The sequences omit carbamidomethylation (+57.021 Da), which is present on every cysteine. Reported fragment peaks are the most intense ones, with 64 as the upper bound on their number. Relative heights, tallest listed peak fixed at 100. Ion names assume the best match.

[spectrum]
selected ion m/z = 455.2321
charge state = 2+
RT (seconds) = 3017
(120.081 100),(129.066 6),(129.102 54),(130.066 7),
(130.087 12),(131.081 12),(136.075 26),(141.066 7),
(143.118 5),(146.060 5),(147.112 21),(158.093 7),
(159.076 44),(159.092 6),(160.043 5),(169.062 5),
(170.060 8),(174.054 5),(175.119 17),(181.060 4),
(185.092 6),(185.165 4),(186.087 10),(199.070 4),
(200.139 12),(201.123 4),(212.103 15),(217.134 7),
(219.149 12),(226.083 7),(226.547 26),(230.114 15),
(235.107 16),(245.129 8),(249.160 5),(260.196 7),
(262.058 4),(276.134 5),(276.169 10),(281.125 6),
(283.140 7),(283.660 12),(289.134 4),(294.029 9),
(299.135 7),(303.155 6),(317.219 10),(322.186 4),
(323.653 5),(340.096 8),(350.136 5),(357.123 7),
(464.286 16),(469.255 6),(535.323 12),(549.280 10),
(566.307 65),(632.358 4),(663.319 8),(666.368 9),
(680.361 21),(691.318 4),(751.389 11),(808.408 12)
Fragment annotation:
mz,ion
175.119,y1 +R
322.186,y2 +F
469.255,y3 +F
566.307,y4 +P
283.660,y4^2+
751.389,y6 +AN
808.408,y7 +G
159.076,b2 +TG
230.114,b3 +A
158.093,y1-17
549.280,y4-17
663.319,y5-17
141.066,b2-18
212.103,b3-18
131.081,a2
129.066,int(GA)
186.087,int(AN)
217.134,int(PF-28)
245.129,int(PF)
283.140,int(ANP)
120.081,imm. F
Suggested sequence: TGANPFFR - 0.99
Modifications: none
Formula: C42H60N12O11
Share of listed intensity explained: 48%
Cleavages seen: 7 of 7
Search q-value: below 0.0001
Protein match: Carbohydrate ABC transporter membrane protein 2, CUT1 family (Ferpe_0195, H9UA03)
Location: 152-159
Organism: Fervidobacterium pennivorans
Neutral mass: 908.450 Da

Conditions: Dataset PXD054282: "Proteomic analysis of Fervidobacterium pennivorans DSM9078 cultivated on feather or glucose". The analysed material came from Fervidobacterium pennivorans DSM 9078. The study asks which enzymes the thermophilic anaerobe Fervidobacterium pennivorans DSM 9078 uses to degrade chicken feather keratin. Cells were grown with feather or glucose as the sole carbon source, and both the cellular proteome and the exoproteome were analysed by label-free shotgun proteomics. The sample: strain: DSM 9078; genome: CP003260. Protein cleavage by trypsin. The instrument was Orbitrap Exploris 480.